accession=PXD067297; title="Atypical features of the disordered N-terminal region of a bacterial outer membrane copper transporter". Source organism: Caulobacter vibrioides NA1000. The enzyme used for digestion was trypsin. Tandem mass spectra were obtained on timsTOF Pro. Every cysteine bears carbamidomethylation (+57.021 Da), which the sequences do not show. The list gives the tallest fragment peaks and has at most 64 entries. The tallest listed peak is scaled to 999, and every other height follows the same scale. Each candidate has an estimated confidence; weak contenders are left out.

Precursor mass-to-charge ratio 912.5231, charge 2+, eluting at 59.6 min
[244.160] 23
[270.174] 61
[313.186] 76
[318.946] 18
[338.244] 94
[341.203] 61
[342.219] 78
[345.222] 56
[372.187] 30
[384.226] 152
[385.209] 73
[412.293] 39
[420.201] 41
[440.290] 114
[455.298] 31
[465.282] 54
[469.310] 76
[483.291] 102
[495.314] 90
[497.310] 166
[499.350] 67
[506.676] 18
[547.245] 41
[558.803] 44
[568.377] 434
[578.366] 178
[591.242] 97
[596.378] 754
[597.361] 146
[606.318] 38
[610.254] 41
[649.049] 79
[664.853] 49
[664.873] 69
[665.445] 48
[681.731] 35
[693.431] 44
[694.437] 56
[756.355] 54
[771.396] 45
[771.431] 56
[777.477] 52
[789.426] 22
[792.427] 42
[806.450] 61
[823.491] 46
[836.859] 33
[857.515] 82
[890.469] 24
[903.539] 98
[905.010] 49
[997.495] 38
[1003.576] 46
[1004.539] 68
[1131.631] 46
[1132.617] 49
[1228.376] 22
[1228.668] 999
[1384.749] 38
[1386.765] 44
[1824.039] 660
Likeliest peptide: IVAGVGVPQLTAIMEAVR
Est. probability: 0.99
PTMs: none
Elemental formula: C81H142N22O23S
Mass error: -1.2 ppm
Intensity explained: 54%
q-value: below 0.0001
Protein match: Inosine-5'-monophosphate dehydrogenase (guaB, A0A0H3C768)
Position in protein: 307-324
Taxon: Caulobacter vibrioides
Assigned peaks:
313.19: internal GVGV
345.22: y3
412.29: a5
440.29: b5
497.31: b6
578.37: b7-H2O
596.38: b7
606.32: y11-NH3++
693.43: b8
771.43: y7-H2O
789.43: y7
806.45: y16++
890.47: y8
1003.58: y9
1131.63: y10
1228.67: y11
1384.75: y13
1824.04: p